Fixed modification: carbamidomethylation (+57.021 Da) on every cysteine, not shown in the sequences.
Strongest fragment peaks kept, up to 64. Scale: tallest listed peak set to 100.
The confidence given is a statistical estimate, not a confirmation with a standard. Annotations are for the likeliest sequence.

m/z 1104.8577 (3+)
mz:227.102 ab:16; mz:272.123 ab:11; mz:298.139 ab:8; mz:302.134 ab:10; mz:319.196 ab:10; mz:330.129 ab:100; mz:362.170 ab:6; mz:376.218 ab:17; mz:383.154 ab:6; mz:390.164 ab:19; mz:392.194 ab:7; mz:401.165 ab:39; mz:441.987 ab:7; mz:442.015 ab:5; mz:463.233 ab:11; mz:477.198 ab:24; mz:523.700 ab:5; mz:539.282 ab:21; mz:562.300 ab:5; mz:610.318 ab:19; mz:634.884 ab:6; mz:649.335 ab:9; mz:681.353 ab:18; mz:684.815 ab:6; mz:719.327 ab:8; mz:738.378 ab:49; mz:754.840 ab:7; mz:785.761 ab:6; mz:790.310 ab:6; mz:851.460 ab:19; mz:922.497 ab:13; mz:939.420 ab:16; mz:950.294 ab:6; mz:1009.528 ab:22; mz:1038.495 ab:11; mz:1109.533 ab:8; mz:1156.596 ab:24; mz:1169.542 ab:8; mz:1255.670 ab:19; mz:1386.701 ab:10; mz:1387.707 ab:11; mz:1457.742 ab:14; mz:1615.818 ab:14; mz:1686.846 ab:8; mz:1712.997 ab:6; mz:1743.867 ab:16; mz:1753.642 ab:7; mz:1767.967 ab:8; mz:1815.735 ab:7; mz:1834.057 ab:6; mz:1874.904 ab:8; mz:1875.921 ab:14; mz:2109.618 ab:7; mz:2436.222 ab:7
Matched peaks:
ion	m/z
y3+ +TAK	319.196
y4+ +G	376.218
y5+ +Y	539.282
y6+ +A	610.318
y7+ +A	681.353
y8+ +G	738.378
y9+ +L	851.460
y10+ +A	922.497
y11+ +S	1009.528
y12+ +F	1156.596
y13+ +V	1255.670
y14+ +M	1386.701
y15+ +A	1457.742
y17+ +SA	1615.818
y18+ +A	1686.846
y19+ +G	1743.867
y20+ +M	1874.904
y25+	2436.222
b3+ +(+42.01)-SAE	330.129
b4+ +A	401.165
b4-H2O+	383.154
a3+	302.134
internal-PE	227.102
internal-AEA	272.123
internal-EAP	298.139
internal-PEY	390.164
internal-PFF	392.194
internal-PFFA	463.233
internal-PEYS	477.198
internal-PFFAV	562.300
y14+ isotope	1387.707
y20+ isotope	1875.921
Best candidate: (+42.01)-SAEAPEYSPFFAVMGASAAMVFSALGAAYGTAK [near certain, 99%]
Mods: acetylation on the N-terminus
Chemical formula: C151H222N34O46S2
Protein: V-type proton ATPase proteolipid subunit (ATP6V0C, A0A671WJV5)
Position in protein: 2-34
Measured neutral mass: 3311.551 Da
Residues the ladder does not order: S1-E3, P5-S8, P9-V13, S17-A18, T31-K33

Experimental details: Sample: Sparus aurata. Sample details: material: skin mucus; treatment: hypoxia. Proteolytic enzyme: trypsin. Data acquired on Q Exactive.